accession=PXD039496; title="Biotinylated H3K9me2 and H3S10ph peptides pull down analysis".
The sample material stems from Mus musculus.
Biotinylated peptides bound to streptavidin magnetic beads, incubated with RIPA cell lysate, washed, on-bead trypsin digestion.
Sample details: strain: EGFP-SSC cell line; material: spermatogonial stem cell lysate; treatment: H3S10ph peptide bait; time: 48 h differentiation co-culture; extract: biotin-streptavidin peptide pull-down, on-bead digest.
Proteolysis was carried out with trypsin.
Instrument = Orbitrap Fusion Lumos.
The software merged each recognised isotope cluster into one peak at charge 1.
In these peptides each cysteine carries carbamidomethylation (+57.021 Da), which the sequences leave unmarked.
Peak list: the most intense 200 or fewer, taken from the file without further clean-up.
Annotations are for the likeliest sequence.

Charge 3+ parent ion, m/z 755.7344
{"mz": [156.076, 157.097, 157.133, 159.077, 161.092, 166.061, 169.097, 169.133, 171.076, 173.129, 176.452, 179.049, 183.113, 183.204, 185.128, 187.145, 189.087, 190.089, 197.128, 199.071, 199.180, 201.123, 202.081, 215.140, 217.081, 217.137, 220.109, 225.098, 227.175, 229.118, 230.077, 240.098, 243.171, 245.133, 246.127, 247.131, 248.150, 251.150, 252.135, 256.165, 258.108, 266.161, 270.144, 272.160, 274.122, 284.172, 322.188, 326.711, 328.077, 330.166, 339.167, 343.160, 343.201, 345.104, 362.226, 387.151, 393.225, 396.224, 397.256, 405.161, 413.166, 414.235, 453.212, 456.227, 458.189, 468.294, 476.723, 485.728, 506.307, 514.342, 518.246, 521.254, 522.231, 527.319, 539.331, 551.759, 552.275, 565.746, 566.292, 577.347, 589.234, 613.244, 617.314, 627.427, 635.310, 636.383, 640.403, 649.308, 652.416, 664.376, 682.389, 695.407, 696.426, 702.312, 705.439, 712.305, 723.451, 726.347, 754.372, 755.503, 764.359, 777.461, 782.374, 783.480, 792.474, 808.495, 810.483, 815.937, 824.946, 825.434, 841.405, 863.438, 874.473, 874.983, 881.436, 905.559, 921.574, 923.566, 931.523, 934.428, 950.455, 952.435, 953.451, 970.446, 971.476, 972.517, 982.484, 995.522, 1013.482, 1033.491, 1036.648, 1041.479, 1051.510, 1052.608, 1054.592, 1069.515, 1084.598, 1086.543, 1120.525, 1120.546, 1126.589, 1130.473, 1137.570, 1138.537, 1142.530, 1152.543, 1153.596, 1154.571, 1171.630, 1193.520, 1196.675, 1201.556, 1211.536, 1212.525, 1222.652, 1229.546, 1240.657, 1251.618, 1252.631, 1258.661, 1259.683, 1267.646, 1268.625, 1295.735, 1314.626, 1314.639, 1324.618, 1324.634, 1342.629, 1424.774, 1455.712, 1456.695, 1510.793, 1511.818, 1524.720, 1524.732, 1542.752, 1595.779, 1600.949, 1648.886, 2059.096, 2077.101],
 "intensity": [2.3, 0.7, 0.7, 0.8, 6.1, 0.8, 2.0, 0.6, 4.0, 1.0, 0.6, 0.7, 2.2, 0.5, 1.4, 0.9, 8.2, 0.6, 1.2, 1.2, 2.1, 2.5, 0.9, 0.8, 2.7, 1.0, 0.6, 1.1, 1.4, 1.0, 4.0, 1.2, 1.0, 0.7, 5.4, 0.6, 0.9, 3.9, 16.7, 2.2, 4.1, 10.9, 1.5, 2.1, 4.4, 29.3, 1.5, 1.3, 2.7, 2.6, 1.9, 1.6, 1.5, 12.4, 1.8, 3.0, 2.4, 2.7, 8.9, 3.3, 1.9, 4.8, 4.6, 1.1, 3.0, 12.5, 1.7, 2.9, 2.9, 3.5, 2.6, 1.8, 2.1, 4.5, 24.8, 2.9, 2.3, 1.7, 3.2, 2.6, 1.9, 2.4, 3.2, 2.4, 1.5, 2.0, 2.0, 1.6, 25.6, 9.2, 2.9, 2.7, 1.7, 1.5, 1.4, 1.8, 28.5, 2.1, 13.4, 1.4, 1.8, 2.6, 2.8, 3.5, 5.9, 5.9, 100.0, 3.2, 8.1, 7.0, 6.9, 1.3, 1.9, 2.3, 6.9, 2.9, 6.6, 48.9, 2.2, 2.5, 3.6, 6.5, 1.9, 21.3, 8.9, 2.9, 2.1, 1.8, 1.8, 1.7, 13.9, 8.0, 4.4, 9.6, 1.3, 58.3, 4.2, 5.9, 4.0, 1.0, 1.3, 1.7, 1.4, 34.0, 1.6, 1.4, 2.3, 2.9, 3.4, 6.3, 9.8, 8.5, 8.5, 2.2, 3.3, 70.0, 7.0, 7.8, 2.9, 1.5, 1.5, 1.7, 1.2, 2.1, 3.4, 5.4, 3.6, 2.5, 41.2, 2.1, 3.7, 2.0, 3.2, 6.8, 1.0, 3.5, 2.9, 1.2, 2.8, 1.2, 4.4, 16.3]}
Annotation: 157.133 [int. AL-CO] | 159.077 [int. SA] | 161.092 [a2] | 171.076 [b2-H2O] | 173.129 [int. LS-CO] | 183.113 [int. LS-H2O] | 185.128 [int. AL] | 189.087 [b2] | 190.089 [b2 M+1] | 199.071 [int. SE-H2O] | 199.180 [int. LL-CO] | 201.123 [int. LS] | 217.081 [int. SE] | 225.098 [int. HS] | 227.175 [int. LL] | 229.118 [int. EV] | 246.127 [int. CL-CO] | 247.131 [int. CL-CO M+1] | 251.150 [int. LH] | 256.165 [int. ALA] | 258.108 [b3-H2O] | 266.161 [y2-H2O] | 272.160 [int. LSA] | 274.122 [int. CL] | 284.172 [y2] | 322.188 [int. ALH] | 326.711 [y6^2+] | 330.166 [int. SEL] | 362.226 [y7^2+] | 387.151 [b4-H2O] | 393.225 [int. AALH] | 397.256 [y3] | 405.161 [b4] | 453.212 [int. VHSE] | 468.294 [y4] | 476.723 [b9-H2O^2+] | 485.728 [b9^2+] | 518.246 [b5] | 539.331 [y5] | 617.314 [b6] | 652.416 [y6] | 723.451 [y7] | 792.474 [y8-H2O] | 810.483 [y8] | 815.937 [y15-H2O^2+] | 824.946 [y15^2+] | 841.405 [b8] | 874.473 [y16^2+] | 874.983 [y16^2+ M+1] | 905.559 [y9-H2O] | 923.566 [y9] | 952.435 [b9-H2O] | 970.446 [b9] | 1036.648 [y10] | 1051.510 [b10-H2O] | 1069.515 [b10] | 1196.675 [y11] | 1201.556 [a11] | 1211.536 [b11-H2O] | 1229.546 [b11] | 1314.639 [a12] | 1324.618 [b12-H2O] | 1342.629 [b12] | 1455.712 [b13] | 1511.818 [y14] | 1524.732 [b14-H2O] | 1542.752 [b14] | 1595.779 [b15-H2O] | 1648.886 [y15] | 2059.096 [y19-H2O] | 2077.101 [y19]
Best candidate: STSELVHSEVCLLSALAALHK
Certainty: very strong
Precursor mass error: -0.9 ppm
Matched intensity: 66%
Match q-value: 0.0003
Species: Mus musculus
Residues whose order the peaks leave open: S1-T2, S3-E4, H20-K21